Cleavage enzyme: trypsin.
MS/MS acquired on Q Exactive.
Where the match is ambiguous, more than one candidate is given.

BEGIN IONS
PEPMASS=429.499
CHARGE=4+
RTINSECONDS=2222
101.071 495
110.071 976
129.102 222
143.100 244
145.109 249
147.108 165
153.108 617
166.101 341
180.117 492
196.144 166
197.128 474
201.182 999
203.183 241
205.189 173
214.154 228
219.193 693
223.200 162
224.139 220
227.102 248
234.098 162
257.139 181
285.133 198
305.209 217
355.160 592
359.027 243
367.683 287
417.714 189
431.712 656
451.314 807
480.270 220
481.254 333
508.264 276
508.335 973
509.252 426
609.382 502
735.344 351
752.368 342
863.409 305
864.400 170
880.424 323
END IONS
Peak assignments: 451.314 -> y1 +K[+304.2054], 508.335 -> y2 +G, 609.382 -> y3 +T, 752.368 -> b6, 880.424 -> b7 +Q, 224.139 -> b2-H2O, 508.264 -> b4-H2O, 735.344 -> b6-NH3, 367.683 -> b6-H2O 2+, 431.712 -> b7-H2O 2+, 101.071 -> a1, 214.154 -> a2, 227.102 -> int PE, 257.139 -> int FH-CO, 285.133 -> int FH, 355.160 -> int PEQ, 110.071 -> imm. H, 305.209 -> intact tag
Rank 1: QLFHPEQLITGK[+304.2054] (0.80); else QIFHPEQLITGK[+304.2054] (0.10)
The sequence fits with Ile and with Leu.